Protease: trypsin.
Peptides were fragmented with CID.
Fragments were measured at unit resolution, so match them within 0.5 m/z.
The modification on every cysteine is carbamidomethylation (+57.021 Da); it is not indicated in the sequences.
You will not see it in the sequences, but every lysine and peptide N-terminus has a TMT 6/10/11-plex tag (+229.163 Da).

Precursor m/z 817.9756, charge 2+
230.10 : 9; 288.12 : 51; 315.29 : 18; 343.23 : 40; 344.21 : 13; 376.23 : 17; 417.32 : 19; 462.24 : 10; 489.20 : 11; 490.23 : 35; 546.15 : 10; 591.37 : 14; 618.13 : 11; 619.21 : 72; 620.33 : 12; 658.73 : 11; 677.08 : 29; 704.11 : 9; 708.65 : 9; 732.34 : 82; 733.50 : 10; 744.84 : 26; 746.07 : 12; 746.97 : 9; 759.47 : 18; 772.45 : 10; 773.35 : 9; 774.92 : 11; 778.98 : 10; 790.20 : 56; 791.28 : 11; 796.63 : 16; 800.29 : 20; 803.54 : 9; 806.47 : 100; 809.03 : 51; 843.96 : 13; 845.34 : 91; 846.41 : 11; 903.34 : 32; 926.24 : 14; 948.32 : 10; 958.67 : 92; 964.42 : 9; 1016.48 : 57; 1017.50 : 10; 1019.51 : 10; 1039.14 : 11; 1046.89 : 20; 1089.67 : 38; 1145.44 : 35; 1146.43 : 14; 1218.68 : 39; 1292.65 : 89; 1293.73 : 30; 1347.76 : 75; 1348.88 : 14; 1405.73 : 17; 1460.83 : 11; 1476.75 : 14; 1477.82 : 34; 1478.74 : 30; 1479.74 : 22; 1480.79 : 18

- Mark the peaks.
  * 288.12 = y2
* 417.32 = y3
* 546.15 = y4
* 677.08 = y5
* 790.20 = y6
* 903.34 = y7
* 1016.48 = y8
* 1145.44 = y9
* 1292.65 = y10
* 343.23 = b1
* 490.23 = b2
* 619.21 = b3
* 732.34 = b4
* 845.34 = b5
* 958.67 = b6
* 1089.67 = b7
* 1218.68 = b8
* 1347.76 = b9
* 1460.83 = b10
* 315.29 = a1
* 462.24 = a2
* 591.37 = a3
* 809.03 = parent-18^2+
* 620.33 = b3 iso1
* 733.50 = b4 iso1
* 791.28 = y6 iso1
* 846.41 = b5 iso1
* 1017.50 = y8 iso1
* 1146.43 = y9 iso1
* 1293.73 = y10 iso1
* 1348.88 = b9 iso1

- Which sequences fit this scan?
    LFELILMEEIR	0.99

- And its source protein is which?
  RAC-beta serine/threonine-protein kinase (AKT2, P31751), residues 358 to 368; number of other genes with the same peptide: 1.

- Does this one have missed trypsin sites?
  No missed sites.

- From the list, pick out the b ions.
  b1, b2, b3, b4, b5, b6, b7, b8, b9 and b10.